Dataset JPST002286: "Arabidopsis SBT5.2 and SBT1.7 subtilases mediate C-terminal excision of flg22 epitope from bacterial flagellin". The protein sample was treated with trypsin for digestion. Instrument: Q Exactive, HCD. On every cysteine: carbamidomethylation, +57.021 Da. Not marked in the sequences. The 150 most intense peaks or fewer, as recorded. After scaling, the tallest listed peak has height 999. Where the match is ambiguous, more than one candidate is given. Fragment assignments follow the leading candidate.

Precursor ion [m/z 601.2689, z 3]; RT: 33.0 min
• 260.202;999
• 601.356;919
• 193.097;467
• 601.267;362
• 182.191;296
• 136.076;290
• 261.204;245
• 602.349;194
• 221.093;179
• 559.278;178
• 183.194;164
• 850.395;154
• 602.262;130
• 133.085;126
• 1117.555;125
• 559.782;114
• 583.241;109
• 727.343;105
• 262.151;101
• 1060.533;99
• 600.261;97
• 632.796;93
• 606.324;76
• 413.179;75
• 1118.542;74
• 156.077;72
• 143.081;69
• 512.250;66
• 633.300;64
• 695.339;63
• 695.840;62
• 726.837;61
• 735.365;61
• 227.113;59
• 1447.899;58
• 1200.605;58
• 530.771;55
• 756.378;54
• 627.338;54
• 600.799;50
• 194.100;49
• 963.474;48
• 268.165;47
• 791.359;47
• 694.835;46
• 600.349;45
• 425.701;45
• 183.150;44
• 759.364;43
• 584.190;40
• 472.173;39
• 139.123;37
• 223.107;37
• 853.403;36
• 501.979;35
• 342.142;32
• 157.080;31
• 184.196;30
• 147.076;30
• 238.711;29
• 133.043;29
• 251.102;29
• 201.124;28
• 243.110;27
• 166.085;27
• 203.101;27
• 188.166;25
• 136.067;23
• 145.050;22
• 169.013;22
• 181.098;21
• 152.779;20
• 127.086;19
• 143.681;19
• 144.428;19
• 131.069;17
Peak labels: 262.151 = y2 +SR | 606.324 = y5 +SKE | 735.365 = y6 +E | 850.395 = y7 +D | 425.701 = y7++ | 963.474 = y8 +I | 1060.533 = y9 +P | 530.771 = y9++ | 1117.555 = y10 +G | 559.278 = y10++ | 632.796 = y11++ +M(ox) | 726.837 = y13++ +ST | 791.359 = y14++ +E | 221.093 = b2 +GY | 600.799 = y11-CH4SO++ | 694.835 = y13-CH4SO++ | 759.364 = y14-CH4SO++ | 193.097 = a2 | 601.267 = prec+++ | 268.165 = int GPI | 136.076 = Y immonium | 194.100 = a2 iso1 | 559.782 = y10++ iso1 | 633.300 = y11++ iso1 | 695.339 = y13-CH4SO++ iso1 | 695.840 = y13-CH4SO++ iso2 | 727.343 = y13++ iso1
Best candidate: GYESTM(ox)GPIDESKESR
Reliability: 0.99
Precursor error: +0.7 ppm